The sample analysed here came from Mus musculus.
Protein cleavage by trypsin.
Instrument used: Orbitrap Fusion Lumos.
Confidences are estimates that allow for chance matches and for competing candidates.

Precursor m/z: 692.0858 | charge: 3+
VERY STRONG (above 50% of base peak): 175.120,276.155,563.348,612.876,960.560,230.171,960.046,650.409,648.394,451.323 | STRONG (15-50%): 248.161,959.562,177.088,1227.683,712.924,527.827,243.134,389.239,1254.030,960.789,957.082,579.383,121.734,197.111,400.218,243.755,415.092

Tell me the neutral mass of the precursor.
Applying (m/z − 1.00728) × 3 yields 2073.236 Da.

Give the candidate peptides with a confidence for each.
1) (+304.21)-K(+304.21)ETSAVAEAQK(+304.21) [high]

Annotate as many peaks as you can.
451.323 y1, 527.827 b4²⁺, 563.348 b5²⁺, 579.383 y2, 612.876 b6²⁺, 648.394 b7²⁺, 650.409 y3, 712.924 b8²⁺

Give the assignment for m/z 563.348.
m/z 563.348: b5²⁺, the first 5 residues (KETSA), charge 2+.

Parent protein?
N-alpha-acetyltransferase 35, NatC auxiliary subunit (Naa35, Q6PHQ8), residues 253 to 263.